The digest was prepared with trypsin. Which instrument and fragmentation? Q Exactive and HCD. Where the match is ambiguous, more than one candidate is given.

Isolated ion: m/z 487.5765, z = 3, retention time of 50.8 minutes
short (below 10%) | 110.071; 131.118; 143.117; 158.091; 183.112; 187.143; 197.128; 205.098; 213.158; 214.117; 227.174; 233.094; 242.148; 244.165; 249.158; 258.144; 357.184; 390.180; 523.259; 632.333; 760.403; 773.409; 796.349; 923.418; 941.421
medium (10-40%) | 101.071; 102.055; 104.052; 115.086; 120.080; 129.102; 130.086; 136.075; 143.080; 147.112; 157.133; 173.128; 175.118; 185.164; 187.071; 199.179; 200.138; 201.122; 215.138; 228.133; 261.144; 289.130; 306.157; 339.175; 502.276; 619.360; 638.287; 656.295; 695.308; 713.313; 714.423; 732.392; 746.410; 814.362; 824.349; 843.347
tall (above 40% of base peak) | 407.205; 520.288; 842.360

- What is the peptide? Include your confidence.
  - EARPSDGEVLTMR (confidence 0.99)

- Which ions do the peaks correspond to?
  y(1) +R 175.118, y(2) +M 306.157, y(3) +T 407.205, y(4) +L 520.288, y(5) +V 619.360, b(3) +EAR 357.184, b(6) +PSD 656.295, b(7) +G 713.313, b(8) +E 842.360, b(9) +V 941.421, y(1)-NH3 158.091, y(2)-NH3 289.130, y(3)-NH3 390.180, y(4)-H2O 502.276, b(3)-H2O 339.175, b(5)-H2O 523.259, b(6)-H2O 638.287, b(7)-H2O 695.308, b(8)-H2O 824.349, b(9)-H2O 923.418, a(1) 102.055, a(8) 814.362, int VL-CO 185.164, int GE 187.071, int LT-CO 187.143, int LT-H2O 197.128, int TM-CO 205.098, int VL 213.158, int LT 215.138, int TM 233.094, imm. M 104.052